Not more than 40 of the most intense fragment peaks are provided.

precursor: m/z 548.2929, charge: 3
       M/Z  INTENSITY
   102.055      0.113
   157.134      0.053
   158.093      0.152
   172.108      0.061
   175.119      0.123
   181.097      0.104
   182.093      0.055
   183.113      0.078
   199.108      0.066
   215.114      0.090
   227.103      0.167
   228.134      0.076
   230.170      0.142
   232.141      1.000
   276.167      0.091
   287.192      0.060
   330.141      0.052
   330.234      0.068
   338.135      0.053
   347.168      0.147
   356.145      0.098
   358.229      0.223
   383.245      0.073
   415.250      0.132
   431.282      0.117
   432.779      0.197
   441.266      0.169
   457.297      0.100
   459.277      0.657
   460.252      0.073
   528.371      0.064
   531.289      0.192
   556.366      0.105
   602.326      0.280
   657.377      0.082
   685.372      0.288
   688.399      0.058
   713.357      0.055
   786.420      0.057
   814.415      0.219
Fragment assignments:
m/z 175.119: y1
m/z 232.141: y2
m/z 347.168: y3
m/z 460.252: y4
m/z 531.289: y5
m/z 602.326: y6
m/z 287.192: b1
m/z 358.229: b2
m/z 459.277: b3
m/z 685.372: b5
m/z 814.415: b6
m/z 158.093: y1-NH3
m/z 215.114: y2-NH3
m/z 330.141: y3-NH3
m/z 713.357: y7-NH3
m/z 441.266: b3-H2O
m/z 330.234: a2
m/z 431.282: a3
m/z 657.377: a5
m/z 786.420: a6
m/z 181.097: TP-H2O internal
m/z 199.108: TP internal
m/z 227.103: PE internal
m/z 228.134: VQ internal
m/z 338.135: PEE-H2O internal
m/z 356.145: PEE internal
m/z 102.055: imm(E)
m/z 230.170: tag ion
Candidates, best first:
  (+229.16)-GATPEEVQAAIDGR [0.99]
Calculated mass: 1641.8525 Da; Precursor error: +2.7 ppm; Matched intensity: 82%; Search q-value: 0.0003; Observed mass: 1641.857 Da

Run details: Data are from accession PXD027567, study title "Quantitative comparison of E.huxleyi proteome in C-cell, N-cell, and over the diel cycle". The sample under study is from Emiliania huxleyi. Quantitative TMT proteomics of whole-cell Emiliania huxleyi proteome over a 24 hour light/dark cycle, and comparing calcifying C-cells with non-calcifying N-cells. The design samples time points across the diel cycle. Proteins were digested with trypsin. Mass spectrometer Q Exactive HF, fragmentation HCD.